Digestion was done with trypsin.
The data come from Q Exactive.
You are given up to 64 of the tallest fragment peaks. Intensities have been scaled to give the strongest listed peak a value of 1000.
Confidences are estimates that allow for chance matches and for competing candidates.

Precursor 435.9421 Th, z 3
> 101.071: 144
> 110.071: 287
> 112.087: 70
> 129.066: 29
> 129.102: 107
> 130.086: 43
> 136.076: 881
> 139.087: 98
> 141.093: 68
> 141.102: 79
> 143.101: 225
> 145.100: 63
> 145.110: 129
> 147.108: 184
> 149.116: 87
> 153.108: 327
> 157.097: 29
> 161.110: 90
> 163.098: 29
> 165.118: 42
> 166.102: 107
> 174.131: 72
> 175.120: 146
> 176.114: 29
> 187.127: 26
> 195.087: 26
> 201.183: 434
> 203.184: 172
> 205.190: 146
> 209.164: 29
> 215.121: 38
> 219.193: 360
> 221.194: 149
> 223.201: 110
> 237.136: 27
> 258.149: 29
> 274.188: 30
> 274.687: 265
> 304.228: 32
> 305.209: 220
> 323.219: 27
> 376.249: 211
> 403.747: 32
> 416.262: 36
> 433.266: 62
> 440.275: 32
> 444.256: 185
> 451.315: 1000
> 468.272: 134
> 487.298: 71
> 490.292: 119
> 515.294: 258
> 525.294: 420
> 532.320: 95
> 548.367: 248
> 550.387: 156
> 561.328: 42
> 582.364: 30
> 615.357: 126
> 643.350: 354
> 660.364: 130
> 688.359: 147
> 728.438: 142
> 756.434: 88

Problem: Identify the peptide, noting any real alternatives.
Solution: RSTVAQLVK[+304.2054]
Est. probability: 98%

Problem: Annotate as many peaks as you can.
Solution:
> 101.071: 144 [immonium Q]
> 110.071: 287 [n/a]
> 112.087: 70 [immonium R-NH3]
> 129.066: 29 [n/a]
> 129.102: 107 [n/a]
> 130.086: 43 [n/a]
> 136.076: 881 [n/a]
> 139.087: 98 [n/a]
> 141.093: 68 [n/a]
> 141.102: 79 [n/a]
> 143.101: 225 [n/a]
> 145.100: 63 [n/a]
> 145.110: 129 [n/a]
> 147.108: 184 [n/a]
> 149.116: 87 [n/a]
> 153.108: 327 [n/a]
> 157.097: 29 [n/a]
> 161.110: 90 [n/a]
> 163.098: 29 [n/a]
> 165.118: 42 [n/a]
> 166.102: 107 [n/a]
> 174.131: 72 [n/a]
> 175.120: 146 [n/a]
> 176.114: 29 [n/a]
> 187.127: 26 [n/a]
> 195.087: 26 [n/a]
> 201.183: 434 [n/a]
> 203.184: 172 [n/a]
> 205.190: 146 [n/a]
> 209.164: 29 [n/a]
> 215.121: 38 [n/a]
> 219.193: 360 [n/a]
> 221.194: 149 [n/a]
> 223.201: 110 [n/a]
> 237.136: 27 [n/a]
> 258.149: 29 [b5 2+]
> 274.188: 30 [n/a]
> 274.687: 265 [n/a]
> 304.228: 32 [n/a]
> 305.209: 220 [tag ion]
> 323.219: 27 [n/a]
> 376.249: 211 [n/a]
> 403.747: 32 [n/a]
> 416.262: 36 [a4]
> 433.266: 62 [n/a]
> 440.275: 32 [n/a]
> 444.256: 185 [b4]
> 451.315: 1000 [y1]
> 468.272: 134 [n/a]
> 487.298: 71 [a5]
> 490.292: 119 [n/a]
> 515.294: 258 [b5]
> 525.294: 420 [n/a]
> 532.320: 95 [n/a]
> 548.367: 248 [n/a]
> 550.387: 156 [y2]
> 561.328: 42 [n/a]
> 582.364: 30 [n/a]
> 615.357: 126 [a6]
> 643.350: 354 [b6]
> 660.364: 130 [n/a]
> 688.359: 147 [n/a]
> 728.438: 142 [a7]
> 756.434: 88 [b7]